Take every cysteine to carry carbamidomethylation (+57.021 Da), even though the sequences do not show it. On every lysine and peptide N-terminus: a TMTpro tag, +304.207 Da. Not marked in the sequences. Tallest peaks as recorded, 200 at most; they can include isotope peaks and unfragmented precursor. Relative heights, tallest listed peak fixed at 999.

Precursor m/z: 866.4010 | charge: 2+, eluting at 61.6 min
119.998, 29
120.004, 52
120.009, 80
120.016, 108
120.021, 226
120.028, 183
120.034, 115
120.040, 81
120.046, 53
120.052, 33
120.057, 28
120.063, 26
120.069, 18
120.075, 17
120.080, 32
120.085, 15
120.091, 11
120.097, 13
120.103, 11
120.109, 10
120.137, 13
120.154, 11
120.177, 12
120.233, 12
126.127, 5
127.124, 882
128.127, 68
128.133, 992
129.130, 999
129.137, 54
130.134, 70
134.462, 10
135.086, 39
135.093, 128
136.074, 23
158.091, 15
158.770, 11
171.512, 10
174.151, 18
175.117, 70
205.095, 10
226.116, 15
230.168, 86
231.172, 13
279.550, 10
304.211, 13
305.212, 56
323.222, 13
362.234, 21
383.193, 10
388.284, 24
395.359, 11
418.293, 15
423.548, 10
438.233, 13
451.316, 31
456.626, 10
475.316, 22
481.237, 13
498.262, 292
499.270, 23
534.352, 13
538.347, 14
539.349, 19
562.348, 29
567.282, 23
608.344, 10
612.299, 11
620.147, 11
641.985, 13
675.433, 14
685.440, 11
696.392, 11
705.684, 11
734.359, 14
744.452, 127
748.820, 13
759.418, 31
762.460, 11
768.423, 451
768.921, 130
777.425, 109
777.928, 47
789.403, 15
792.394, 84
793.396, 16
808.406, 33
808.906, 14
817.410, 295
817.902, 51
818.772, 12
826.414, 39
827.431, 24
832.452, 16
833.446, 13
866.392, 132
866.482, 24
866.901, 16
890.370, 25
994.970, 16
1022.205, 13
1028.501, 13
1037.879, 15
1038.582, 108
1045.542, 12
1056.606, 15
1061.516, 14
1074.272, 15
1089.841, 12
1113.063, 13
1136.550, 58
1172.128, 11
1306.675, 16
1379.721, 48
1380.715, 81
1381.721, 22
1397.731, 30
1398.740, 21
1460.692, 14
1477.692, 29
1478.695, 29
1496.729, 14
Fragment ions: y1 +R = 175.117, y4 +PPE = 498.262, y7 +PQS[+79.9663] = 890.370, b1 +G = 362.234, b2 +L = 475.316, b3 +S = 562.348, b4 +L = 675.433, y1-17 = 158.091, y4-17 = 481.237, y5-98 = 567.282, y7-98 = 792.394, b5-98 = 744.452, b8-98 = 1136.550, a3 = 534.352, precursor-98^2+ = 817.410, whole tag = 305.212, tag reporter = 126.127, tag reporter = 127.124, tag reporter = 128.127, tag reporter = 128.133, tag reporter = 129.130, tag reporter = 129.137, tag reporter = 130.134, y4 isotope = 499.270, y7-98 isotope = 793.396
Proposed peptide: GLSLS[+79.9663]PQS[+79.9663]PPER
Posterior probability: 0.99
Close rivals: none found
Mods: phosphorylation on S5 and phosphorylation on S8
Molecular formula: C62[13C]7H117N17[15N]2O28P2
Theoretical neutral mass: 1730.7966 Da
Mass error: -5.3 ppm
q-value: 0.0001
Protein match: Treslin (TICRR, Q7Z2Z1)
Taxon: Homo sapiens
Observed mass: 1730.787 Da
Residues the ladder does not order: P6-S8, P9-E11

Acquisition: The study's record names Homo sapiens and Bos taurus. Enzyme: trypsin. Instrument and fragmentation method: Orbitrap Ascend, HCD.